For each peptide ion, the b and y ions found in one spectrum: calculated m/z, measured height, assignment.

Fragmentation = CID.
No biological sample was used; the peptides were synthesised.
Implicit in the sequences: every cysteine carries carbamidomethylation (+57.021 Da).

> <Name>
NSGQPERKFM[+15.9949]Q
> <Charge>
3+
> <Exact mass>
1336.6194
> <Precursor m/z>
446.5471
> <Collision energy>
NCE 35
m/z (Th), I, Ion
147.076, 2, y1
202.082, 5, b2
363.192, 3, y5++
387.162, 1, b4
427.713, 4, y6++
441.180, 100, y3
476.239, 28, y7++
522.765, 1, b9++
540.269, 3, y8++
569.275, 71, y4
596.282, 7, b10++
612.296, 31, y10++
613.258, 6, b6

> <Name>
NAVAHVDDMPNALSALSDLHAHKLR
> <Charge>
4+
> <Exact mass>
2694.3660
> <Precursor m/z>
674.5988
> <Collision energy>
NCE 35
m/z (Th), I, Ion
285.156, 2, b3
416.298, 2, y3
437.772, 6, y7++
477.211, 2, b9++
487.616, 2, y13+++
495.286, 5, y8++
525.737, 2, b10++
538.802, 10, y9++
553.357, 6, y4
581.660, 100, y16+++
595.344, 28, y10++
618.277, 17, b12++
624.394, 5, y5
625.340, 8, y17+++
630.862, 12, y11++
718.335, 5, b14++
730.920, 36, y13++
753.854, 2, b15++
761.453, 5, y6
766.439, 14, y14++
804.413, 16, y22+++
810.396, 2, b16++
822.374, 5, b8
823.460, 16, y15++
837.436, 58, y23+++
861.115, 3, y24+++
871.987, 30, y16++
874.537, 4, y7
937.507, 2, y17++
953.415, 27, b9
989.564, 1, y8
1076.596, 1, y9
1235.547, 1, b12

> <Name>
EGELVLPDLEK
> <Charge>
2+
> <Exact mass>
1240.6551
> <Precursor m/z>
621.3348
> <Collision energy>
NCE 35
m/z (Th), I, Ion
316.114, 5, b3
429.198, 6, b4
463.781, 2, y8++
528.266, 26, b5
601.319, 53, y5
641.350, 15, b6
714.403, 100, y6
813.472, 32, y7
926.556, 12, y8
1095.557, 1, b10

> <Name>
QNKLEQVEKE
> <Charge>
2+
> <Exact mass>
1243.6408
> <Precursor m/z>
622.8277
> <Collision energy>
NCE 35
m/z (Th), I, Ion
243.109, 6, b2
276.155, 6, y2
371.204, 15, b3
405.198, 3, y3
485.254, 27, b8++
504.266, 6, y4
549.301, 64, b9++
558.798, 15, y9++
613.330, 100, b5
741.389, 18, b6
840.457, 6, b7
969.500, 39, b8
1097.595, 9, b9
1116.589, 24, y9

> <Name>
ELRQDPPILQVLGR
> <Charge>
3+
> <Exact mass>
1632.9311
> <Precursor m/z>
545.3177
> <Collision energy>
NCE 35
m/z (Th), I, Ion
175.119, 3, y1
232.140, 43, y2
243.134, 2, b2
286.679, 8, y5++
321.664, 2, b5++
343.221, 34, y6++
345.224, 79, y3
370.190, 10, b6++
399.235, 2, b3
418.717, 41, b7++
444.293, 76, y4
448.290, 13, y8++
475.259, 59, b8++
496.816, 96, y9++
527.294, 5, b4
531.801, 71, b9++
554.330, 3, y10++
572.352, 100, y5
595.830, 37, b10++
642.321, 43, b5
645.364, 99, b11++
685.436, 78, y6
696.410, 9, y12++
701.906, 65, b12++
730.417, 8, b13++
739.373, 9, b6
752.952, 2, y13++
798.520, 15, y7
836.426, 3, b7
895.572, 8, y8
949.510, 25, b8
992.625, 4, y9
1062.594, 6, b9

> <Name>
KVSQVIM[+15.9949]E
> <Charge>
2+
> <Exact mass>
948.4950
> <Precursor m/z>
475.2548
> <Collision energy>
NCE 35
m/z (Th), I, Ion
148.060, 7, y1
228.171, 5, b2
295.096, 83, y2
315.203, 6, b3
328.211, 3, b6++
401.728, 26, b7++
408.180, 39, y3
443.261, 41, b4
507.248, 15, y4
542.330, 38, b5
635.307, 6, y5
655.414, 100, b6
722.339, 10, y6
802.449, 30, b7
821.407, 1, y7